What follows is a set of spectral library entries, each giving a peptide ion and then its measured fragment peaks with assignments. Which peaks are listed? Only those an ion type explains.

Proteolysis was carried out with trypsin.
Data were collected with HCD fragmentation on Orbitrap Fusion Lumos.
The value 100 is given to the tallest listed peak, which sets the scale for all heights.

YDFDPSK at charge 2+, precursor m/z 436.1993
120.082  29 (Imm-F)
129.103  16 (y1-H2O)
130.087  7 (y1-NH3)
136.077  100 (Imm-Y)
147.114  13 (y1)
157.098  3 (internal-PS-CO)
185.094  8 (internal-PS)
216.136  5 (y2-H2O)
234.147  23 (y2)
235.110  5 (internal-DF-CO)
251.105  17 (a2)
263.104  5 (internal-DF)
279.101  10 (b2)
313.190  7 (y3-H2O)
331.200  89 (y3)
378.131  3 (internal-DFD)
446.229  8 (y4)
593.301  15 (y5)
708.325  26 (y6)
Match probability: 99%